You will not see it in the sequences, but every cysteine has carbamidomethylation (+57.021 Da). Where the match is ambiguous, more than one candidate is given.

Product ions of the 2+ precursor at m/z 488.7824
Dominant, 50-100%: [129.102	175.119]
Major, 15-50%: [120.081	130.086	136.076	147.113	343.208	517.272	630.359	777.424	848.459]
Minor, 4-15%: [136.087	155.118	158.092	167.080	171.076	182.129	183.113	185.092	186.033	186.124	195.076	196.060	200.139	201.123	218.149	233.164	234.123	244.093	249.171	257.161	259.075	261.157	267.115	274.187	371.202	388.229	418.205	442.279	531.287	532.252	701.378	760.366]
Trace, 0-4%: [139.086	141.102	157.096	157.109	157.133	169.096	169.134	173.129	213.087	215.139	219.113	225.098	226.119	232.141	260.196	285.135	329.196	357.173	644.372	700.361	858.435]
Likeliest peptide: KAFIENVR
Conf.: very high, 99%
Runners-up: none
Modifications: none
Chemical formula: C44H73N13O12
Bonds covered: 7 of 7
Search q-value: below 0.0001
Neutral mass: 975.550 Da
Order taken from the database: none
Peak annotations: 175.12 -> y1 | 274.19 -> y2 | 388.23 -> y3 | 517.27 -> y4 | 630.36 -> y5 | 777.42 -> y6 | 848.46 -> y7 | 200.14 -> b2 | 157.11 -> y1-H2O | 158.09 -> y1-NH3 | 257.16 -> y2-NH3 | 371.20 -> y3-NH3 | 182.13 -> b2-H2O | 183.11 -> b2-NH3 | 329.20 -> b3-H2O | 442.28 -> b4-H2O | 120.08 -> F immonium

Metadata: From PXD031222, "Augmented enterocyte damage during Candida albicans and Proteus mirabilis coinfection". Organisms in this study: Candida albicans and Proteus mirabilis HI4320. Sample details: strain: HI4320; medium: KBM cell culture medium; treatment: none (unconditioned medium); time: 5 h. Proteolysis: trypsin. Mass spectrometer used: Q Exactive HF.